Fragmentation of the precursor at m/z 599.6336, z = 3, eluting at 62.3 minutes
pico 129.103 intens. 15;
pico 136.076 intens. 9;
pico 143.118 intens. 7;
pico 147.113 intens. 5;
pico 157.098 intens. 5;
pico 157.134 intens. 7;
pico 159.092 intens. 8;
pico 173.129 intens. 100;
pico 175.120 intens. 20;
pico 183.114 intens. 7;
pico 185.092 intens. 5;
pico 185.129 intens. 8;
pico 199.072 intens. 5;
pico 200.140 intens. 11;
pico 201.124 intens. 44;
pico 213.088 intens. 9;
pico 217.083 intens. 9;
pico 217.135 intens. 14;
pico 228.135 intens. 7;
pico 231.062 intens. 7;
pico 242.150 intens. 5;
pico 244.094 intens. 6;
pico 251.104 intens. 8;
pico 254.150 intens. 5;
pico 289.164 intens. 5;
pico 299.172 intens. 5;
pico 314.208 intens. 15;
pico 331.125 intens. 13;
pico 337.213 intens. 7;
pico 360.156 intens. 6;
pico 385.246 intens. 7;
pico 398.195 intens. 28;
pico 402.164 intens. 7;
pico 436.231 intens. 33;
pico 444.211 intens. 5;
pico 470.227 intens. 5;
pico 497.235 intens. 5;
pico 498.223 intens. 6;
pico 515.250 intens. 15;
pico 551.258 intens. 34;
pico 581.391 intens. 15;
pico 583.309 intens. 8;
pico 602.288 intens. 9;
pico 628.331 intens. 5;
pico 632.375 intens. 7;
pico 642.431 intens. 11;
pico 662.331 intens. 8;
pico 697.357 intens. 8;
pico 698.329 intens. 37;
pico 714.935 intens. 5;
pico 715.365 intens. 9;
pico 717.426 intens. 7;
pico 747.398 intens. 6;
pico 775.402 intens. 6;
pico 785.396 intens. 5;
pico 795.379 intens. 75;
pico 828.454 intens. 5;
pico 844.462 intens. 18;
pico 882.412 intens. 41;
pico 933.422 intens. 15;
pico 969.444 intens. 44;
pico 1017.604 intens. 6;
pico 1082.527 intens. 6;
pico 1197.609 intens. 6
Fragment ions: 175.120 is y1, 289.164 is y2, 436.231 is y3, 551.258 is y4, 698.329 is y5, 795.379 is y6, 398.195 is y6^2+, 882.412 is y7, 969.444 is y8, 1082.527 is y9, 201.124 is b2, 314.208 is b3, 385.246 is b4, 715.365 is b7, 828.454 is b8, 183.114 is b2-H2O, 583.309 is b6-H2O, 697.357 is b7-H2O, 173.129 is a2, 157.098 is internal SP-CO, 157.134 is internal IA-CO, 185.092 is internal SP, 185.129 is internal IA, 199.072 is internal SE-H2O, 200.140 is internal NL-CO, 217.083 is internal SE, 228.135 is internal NL, 244.094 is internal EN, 331.125 is internal SEN, 360.156 is internal PFD, 402.164 is internal ASEN, 444.211 is internal SENL
Candidate peptides:
#1 SIIASENLSSPFDFNR [0.99]
Modifications: none
Elemental formula: C79H121N21O27
Precursor mass error: +2.7 ppm
Backbone bonds with an ion: 12 of 15
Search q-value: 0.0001
Precursor neutral mass: 1795.879 Da

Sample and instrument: Sample conditions: organism: Arabidopsis thaliana; strain: Columbia; material: submerged culture medium; genotype: wild type; medium: B5 liquid medium with 1% sucrose; extract: Lys-C/trypsin digest. Digestion protease: trypsin. Recorded with HCD fragmentation (instrument: Q Exactive).